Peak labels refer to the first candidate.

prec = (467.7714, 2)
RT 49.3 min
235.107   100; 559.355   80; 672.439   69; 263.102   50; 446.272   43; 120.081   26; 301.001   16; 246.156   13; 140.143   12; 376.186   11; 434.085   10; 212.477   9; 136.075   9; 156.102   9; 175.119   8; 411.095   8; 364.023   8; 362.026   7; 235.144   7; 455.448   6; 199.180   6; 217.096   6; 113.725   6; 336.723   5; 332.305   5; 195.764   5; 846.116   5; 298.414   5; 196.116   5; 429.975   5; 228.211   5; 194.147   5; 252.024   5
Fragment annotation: 175.12 y1; 246.16 y2; 446.27 y3; 559.36 y4; 672.44 y5; 336.72 y5²⁺; 263.10 b2; 376.19 b3; 235.11 a2; 120.08 imm(F)
Peptide call: DFLLK(lac)AR (0.90)
Modifications: lactylation on K5
Formula: C43H71N11O12
Share of listed intensity explained: 72%
Cleavages seen: 5 of 6
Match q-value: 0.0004
Measured neutral mass: 933.528 Da

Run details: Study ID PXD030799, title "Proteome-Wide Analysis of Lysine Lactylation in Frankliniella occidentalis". Species sampled: Frankliniella sp. BIOUG14947-G11. Sample details: material: whole insect; extract: anti-lactyllysine immunoaffinity enrichment. Protein cleavage by trypsin. The spectra come from Q Exactive HF, and fragmentation was by HCD.